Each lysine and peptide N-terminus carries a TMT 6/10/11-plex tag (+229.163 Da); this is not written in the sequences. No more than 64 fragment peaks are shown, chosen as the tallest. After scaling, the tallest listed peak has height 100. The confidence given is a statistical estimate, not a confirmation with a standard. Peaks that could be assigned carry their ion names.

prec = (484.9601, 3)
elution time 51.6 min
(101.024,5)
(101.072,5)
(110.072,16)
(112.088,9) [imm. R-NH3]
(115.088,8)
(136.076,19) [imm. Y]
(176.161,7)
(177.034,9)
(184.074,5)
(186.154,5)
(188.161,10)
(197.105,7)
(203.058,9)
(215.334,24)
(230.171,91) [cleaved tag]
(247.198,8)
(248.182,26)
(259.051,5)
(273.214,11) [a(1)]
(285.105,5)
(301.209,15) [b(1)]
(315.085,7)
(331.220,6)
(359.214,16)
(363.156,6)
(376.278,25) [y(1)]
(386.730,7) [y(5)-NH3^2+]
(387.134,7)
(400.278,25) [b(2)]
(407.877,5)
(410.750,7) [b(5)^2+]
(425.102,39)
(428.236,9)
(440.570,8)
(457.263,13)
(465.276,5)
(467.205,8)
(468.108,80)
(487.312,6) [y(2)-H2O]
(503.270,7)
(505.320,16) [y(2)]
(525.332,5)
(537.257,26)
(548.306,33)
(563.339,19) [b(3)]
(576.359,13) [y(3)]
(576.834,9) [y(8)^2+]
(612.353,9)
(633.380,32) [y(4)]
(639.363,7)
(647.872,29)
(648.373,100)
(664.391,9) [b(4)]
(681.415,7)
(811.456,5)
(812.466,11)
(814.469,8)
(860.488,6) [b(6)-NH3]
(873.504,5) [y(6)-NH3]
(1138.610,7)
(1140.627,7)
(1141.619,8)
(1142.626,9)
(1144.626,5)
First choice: AVYTRGAEK
Confidence: 0.99
Modified residues: only the fixed ones
Intensity explained: 33%
Cleavages seen: 8 of 8
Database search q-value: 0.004
Observed mass: 1451.858 Da
Residues the ladder does not order: none

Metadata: Taxon: Homo sapiens. The study develops a quantitative immunopeptidomics platform that uses heavy isotope-coded peptide MHC standards and TMT multiplexing to measure MHC class I peptide repertoire changes. Melanoma cell lines were treated with the CDK4/6 inhibitor palbociclib (1 or 10 µM, 72 h) or DMSO, with three biological replicates per condition pooled into TMT 6-plex runs; interferon-gamma stimulation was also profiled. Sample details: strain: SK-MEL-28; material: cultured cells; extract: MHC class I immunoprecipitated peptides. For digestion, trypsin was used. Data were collected with HCD fragmentation on Q Exactive HF.